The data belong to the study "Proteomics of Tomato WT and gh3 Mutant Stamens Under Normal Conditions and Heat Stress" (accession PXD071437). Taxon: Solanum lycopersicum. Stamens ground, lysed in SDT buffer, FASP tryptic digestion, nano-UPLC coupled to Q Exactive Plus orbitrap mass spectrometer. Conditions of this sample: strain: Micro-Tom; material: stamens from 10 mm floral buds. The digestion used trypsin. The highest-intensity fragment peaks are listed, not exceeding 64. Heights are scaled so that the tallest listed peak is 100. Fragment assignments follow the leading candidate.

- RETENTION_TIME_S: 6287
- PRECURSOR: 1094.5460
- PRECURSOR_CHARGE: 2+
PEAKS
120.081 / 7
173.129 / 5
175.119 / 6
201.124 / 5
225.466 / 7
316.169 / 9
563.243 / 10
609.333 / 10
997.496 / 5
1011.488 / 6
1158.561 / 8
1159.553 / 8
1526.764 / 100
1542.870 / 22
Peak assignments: y1 = 175.119, y5 = 609.333, y8 = 1011.488, y9 = 1158.561, y13 = 1526.764, b5 = 563.243, b3-H2O = 316.169, F immonium = 120.081
Peptide: VSFNDVPSAIFWTDYVATR (very likely)
Mods: none; Monoisotopic mass: 2187.0637 Da; Matched intensity: 75%; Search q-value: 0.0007; Protein match: mitogen-activated protein kinase (MAPK16, F8UFC5); Protein's organism: Solanum lycopersicum; Neutral mass: 2187.077 Da; Order not shown by the fragments: V1-D5, P7-I10, W12-D14, Y15-T18